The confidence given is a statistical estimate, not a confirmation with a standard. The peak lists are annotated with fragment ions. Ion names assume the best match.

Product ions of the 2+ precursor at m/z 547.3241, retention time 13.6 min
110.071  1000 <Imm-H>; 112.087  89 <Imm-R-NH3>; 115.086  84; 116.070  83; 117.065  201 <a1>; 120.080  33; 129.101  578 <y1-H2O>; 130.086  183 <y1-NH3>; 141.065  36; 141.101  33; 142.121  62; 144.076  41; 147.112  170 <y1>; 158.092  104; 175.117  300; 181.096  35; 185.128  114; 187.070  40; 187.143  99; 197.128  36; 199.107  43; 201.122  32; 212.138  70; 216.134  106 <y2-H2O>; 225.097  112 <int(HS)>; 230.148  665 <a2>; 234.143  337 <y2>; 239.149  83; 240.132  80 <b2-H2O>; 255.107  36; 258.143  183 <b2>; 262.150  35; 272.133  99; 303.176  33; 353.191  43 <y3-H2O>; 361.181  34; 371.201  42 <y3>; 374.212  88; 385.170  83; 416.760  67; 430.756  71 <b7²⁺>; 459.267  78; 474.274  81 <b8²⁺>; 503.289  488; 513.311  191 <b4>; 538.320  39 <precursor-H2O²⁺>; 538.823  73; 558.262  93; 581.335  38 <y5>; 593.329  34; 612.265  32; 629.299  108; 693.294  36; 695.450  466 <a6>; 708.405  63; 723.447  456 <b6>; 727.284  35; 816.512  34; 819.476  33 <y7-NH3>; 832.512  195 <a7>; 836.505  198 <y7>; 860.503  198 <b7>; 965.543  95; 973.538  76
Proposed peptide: [Carbamidomethyl]-SLVRPLHSK, fair
Observed mass: 1092.634 Da

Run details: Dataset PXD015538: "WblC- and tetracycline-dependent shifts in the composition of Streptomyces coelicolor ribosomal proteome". Origin (species): Streptomyces coelicolor A3(2). Sample details: strain: A3(2); material: 70S ribosome fraction; genotype: wblC deletion mutant; treatment: tetracycline; dose: 0.25 µg/ml; time: 2 h. Digestion enzyme: trypsin. Run on Q Exactive, fragmented with HCD.